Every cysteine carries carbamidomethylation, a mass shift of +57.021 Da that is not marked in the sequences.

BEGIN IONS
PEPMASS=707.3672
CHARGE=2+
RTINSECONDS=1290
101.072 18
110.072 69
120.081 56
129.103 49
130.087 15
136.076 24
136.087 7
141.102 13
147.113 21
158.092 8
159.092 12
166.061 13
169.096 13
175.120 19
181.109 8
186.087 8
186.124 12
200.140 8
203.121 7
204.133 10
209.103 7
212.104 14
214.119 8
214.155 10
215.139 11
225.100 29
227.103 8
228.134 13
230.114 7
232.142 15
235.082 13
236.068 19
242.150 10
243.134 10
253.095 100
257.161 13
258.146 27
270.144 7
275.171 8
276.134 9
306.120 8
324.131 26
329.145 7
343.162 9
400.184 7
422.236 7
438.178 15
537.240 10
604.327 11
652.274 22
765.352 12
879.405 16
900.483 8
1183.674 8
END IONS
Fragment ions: 147.113: y1, 275.171: y2, 422.236: y3, 253.095: b2, 324.131: b3, 438.178: b4, 537.240: b5, 652.274: b6, 765.352: b7, 879.405: b8, 129.103: y1-H2O, 130.087: y1-NH3, 257.161: y2-H2O, 258.146: y2-NH3, 235.082: b2-H2O, 306.120: b3-H2O, 225.100: a2, 158.092: internal-AN-CO, 181.109: internal-HA-CO, 186.087: internal-AN, 186.124: internal-NV-CO, 200.140: internal-LN-CO, 209.103: internal-HA, 214.119: internal-NV, 228.134: internal-LN, 276.134: internal-FQ, 329.145: internal-NVD, 343.162: internal-DLN, 400.184: internal-ANVD, 101.072: Imm-Q, 110.072: Imm-H, 120.081: Imm-F
Matches:
- DHANVDLNIFQK: 0.99
Theoretical neutral mass: 1412.7048 Da; Precursor mass error: +10.6 ppm; Share of listed intensity explained: 71%; Bond coverage: 10 of 11; Protein: Voltage-dependent anion channel protein 2 (CLF_102045, H2KPI5); Protein positions: 186-197; Precursor neutral mass: 1412.720 Da; Termini: one end was not made by the enzyme

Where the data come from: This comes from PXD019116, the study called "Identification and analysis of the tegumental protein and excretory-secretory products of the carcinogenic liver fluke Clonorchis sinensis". Species listed for the study: Rattus norvegicus and Clonorchis sinensis. Sample details: time: adult stage. Digestion enzyme: trypsin. Run on LTQ Orbitrap Elite.